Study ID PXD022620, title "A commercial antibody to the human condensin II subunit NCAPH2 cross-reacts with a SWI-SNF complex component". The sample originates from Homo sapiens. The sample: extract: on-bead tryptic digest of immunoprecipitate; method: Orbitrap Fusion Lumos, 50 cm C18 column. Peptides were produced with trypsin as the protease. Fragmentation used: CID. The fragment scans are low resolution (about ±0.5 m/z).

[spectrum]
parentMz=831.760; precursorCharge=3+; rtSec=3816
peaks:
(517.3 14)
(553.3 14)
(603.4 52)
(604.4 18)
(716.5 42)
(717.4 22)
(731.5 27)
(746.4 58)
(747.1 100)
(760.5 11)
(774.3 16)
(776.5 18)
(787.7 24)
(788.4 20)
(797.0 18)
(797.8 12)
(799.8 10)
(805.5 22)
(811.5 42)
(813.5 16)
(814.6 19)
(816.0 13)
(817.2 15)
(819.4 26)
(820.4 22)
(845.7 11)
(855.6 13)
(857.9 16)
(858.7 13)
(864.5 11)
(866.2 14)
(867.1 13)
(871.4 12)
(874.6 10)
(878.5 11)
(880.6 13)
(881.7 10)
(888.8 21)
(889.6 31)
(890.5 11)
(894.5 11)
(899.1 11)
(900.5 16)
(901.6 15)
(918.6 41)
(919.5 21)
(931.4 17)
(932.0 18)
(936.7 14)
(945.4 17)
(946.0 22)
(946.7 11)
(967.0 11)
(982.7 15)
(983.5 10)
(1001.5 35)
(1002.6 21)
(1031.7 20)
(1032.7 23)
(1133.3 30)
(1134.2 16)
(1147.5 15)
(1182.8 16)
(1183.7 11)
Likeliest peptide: KVSDVEELTPPEHLSDLPPFSR via the M+1 peak
P(correct): 90%
Modifications: none
Bonds covered: 9 of 21
Protein match: Condensin-2 complex subunit G2 (NCAPG2, Q86XI2)
Location: 1025-1046
Explained peaks: 603.4 y5, 716.5 y6, 918.6 y8, 1031.7 y9, 746.4 y13^2+, 797.0 y14^2+, 982.7 y17^2+, 1133.3 y20^2+, 1182.8 y21^2+, 900.5 b8, 1001.5 b9, 731.5 b13^2+, 813.5 y7-H2O, 604.4 y5 iso1, 717.4 y6 iso1, 919.5 y8 iso1, 1002.6 b9 iso1